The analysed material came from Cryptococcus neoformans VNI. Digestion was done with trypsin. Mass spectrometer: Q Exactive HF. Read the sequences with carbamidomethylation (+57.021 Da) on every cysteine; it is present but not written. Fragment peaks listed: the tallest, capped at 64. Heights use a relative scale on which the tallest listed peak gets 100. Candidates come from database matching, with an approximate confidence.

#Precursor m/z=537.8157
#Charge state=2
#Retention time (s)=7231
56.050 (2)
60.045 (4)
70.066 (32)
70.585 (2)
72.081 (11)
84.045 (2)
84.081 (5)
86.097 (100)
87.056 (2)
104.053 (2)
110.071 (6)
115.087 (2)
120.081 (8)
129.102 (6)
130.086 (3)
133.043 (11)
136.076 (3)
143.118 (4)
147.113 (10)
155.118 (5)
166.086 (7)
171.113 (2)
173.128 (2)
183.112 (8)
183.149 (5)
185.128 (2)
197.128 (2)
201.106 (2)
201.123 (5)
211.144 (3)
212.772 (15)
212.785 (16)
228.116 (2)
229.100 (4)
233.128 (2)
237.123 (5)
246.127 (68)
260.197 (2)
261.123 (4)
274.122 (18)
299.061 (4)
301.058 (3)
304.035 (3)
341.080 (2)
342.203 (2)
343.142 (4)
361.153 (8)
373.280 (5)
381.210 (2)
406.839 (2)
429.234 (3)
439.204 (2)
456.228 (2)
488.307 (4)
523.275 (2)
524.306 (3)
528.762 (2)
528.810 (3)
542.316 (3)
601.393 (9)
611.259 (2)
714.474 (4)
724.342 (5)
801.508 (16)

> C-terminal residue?
That is lysine (K).

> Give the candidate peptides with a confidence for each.
CLSIIDLLK (prob. 0.99)

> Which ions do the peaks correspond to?
86.097 immonium L/I, 246.127 a2, 274.122 b2, 801.508 y7, 133.043 a1, 147.113 y1, 601.393 y5, 361.153 b3, 183.112 int LS-H2O, 129.102 y1-H2O, 373.280 y3, 201.123 int LS, 84.081 immonium K-NH3, 343.142 b3-H2O, 488.307 y4, 714.474 y6, 60.045 immonium S, 528.810 parent-H2O 2+, 429.234 int SIID, 130.086 y1-NH3, 260.197 y2, 173.128 int LS-CO, 456.228 b4-H2O, 342.203 int IID

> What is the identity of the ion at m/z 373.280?
What appears at m/z 373.280 is y3, namely the last 3 residues (LLK), charge 1+.

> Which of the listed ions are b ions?
b2 and b3.

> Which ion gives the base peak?
mz=86.097; ion=immonium L/I; description=the immonium ion of leucine or isoleucine